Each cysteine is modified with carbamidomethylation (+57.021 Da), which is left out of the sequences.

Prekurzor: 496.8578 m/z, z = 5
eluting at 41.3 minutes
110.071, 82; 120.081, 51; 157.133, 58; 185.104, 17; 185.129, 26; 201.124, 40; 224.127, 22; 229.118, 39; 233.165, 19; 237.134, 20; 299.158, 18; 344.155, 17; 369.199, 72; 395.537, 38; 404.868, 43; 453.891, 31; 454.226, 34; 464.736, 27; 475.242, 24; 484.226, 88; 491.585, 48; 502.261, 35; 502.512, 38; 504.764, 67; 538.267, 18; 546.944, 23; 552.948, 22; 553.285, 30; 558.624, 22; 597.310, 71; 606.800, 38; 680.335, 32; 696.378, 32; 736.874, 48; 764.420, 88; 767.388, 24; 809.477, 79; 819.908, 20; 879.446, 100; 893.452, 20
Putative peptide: HVTHPDIQFHFLPSQVIDHGR
Probability correct: 99%
Modified residues: none
Molecular formula: C113H166N34O30
Matched intensity: 64%
Bonds covered: 12 of 20
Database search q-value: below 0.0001
Stretches of unproven order: H1-V2, T3-H4, P5-Q8, P13-S14, H19-R21
Fragment annotation:
369.20 y3
185.10 y3(2+)
484.23 y4
597.31 y5
299.16 y5(2+)
696.38 y6
504.76 y9(2+)
237.13 b2
475.24 b4
464.74 b8(2+)
538.27 b9(2+)
606.80 b10(2+)
404.87 b10(3+)
680.34 b11(2+)
453.89 b11(3+)
736.87 b12(2+)
491.59 b12(3+)
552.95 b14(3+)
893.45 y8-H2O
229.12 b4-H2O(2+)
819.91 b14-H2O(2+)
201.12 internal VT
454.23 internal PDIQ
110.07 imm. H
120.08 imm. F
553.29 b14(3+) 13C

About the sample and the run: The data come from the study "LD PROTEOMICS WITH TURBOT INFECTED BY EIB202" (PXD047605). The sample under study is from Scophthalmus maximus. Recorded for this sample: material: liver lipid droplets; time: 48 hours post-injection; treatment: PBS injection (control). enzyme=trypsin. Fragmentation: HCD; instrument: Q Exactive HF.